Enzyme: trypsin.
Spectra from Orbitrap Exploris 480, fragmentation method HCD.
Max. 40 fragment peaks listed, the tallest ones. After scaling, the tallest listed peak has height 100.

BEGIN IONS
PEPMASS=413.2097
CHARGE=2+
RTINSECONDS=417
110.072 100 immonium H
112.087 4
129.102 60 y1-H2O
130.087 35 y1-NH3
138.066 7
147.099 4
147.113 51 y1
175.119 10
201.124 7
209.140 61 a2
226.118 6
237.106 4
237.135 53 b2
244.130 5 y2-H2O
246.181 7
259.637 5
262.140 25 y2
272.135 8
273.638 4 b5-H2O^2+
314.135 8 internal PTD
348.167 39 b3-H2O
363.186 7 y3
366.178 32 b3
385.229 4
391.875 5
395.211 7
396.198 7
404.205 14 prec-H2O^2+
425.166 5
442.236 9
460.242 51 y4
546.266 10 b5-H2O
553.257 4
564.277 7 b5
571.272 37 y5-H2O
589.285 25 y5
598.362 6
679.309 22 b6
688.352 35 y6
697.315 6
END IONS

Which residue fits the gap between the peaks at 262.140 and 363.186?
A difference of 101.046 is observed; it matches threonine (T), residue mass 101.048.

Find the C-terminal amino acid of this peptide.
Lysine, written K.

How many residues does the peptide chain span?
It contains 7 residues.

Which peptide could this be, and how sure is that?
* HVEPTDK [very strong]

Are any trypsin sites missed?
Missed cleavages: none.